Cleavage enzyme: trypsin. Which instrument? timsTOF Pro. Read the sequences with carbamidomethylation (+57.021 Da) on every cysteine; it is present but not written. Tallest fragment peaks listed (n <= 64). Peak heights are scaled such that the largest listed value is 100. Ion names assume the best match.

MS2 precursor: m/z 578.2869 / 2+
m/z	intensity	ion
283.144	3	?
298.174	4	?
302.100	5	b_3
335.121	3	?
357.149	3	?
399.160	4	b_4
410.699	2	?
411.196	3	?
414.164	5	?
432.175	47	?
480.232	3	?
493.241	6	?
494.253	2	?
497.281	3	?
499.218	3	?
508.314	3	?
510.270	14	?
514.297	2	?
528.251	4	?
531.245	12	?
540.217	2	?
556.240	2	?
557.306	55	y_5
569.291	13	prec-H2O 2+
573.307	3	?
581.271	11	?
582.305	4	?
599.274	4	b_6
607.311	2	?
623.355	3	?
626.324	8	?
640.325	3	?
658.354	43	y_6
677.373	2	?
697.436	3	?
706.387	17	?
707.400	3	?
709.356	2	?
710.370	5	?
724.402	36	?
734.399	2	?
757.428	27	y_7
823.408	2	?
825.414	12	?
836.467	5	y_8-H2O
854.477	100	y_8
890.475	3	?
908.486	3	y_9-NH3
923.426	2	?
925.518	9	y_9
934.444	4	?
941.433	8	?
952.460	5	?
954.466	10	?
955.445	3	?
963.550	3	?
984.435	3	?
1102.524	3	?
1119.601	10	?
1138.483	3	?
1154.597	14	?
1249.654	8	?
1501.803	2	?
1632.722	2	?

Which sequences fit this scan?
1. DDAPVTPGEVR	99%

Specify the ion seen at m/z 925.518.
At m/z 925.518 the ion is y_9, which denotes the last 9 residues (APVTPGEVR), charge 1+.

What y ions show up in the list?
y5, y6, y7, y8 and y9.

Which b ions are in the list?
b3, b4 and b6.

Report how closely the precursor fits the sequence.
+2.1 ppm, based on a calculated m/z of 578.2857.